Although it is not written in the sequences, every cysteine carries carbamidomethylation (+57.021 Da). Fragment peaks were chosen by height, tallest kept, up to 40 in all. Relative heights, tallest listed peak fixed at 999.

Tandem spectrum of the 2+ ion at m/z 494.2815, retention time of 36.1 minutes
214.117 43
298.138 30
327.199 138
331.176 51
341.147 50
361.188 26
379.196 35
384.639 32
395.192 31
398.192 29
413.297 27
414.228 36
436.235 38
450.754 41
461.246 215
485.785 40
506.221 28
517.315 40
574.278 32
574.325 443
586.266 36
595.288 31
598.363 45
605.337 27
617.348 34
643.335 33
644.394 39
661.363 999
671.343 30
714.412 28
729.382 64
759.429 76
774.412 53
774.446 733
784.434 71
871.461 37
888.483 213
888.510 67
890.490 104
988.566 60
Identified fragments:
y4 461.246
y5 +L 574.325
y6 +S 661.363
y7 +L 774.446
y8 +N 888.483
b2 +VN 214.117
b3 +L 327.199
b4 +S 414.228
b6 +LA 598.363
y8-NH3 871.461
y8-NH3++ 436.235
Best hit: VNLSLANTR
Match confidence: almost certain
Competing matches: -
Formula: C41H74N14O14
Calculated mass: 986.5509 Da
Mass error: -2.5 ppm
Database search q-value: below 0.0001
Residues whose order the peaks leave open: N7-R9

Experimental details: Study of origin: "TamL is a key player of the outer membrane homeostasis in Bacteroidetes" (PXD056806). Source species: Flavobacterium johnsoniae. The sample: medium: CYE medium. Digestion of the proteins employed trypsin. The instrument used was timsTOF Pro.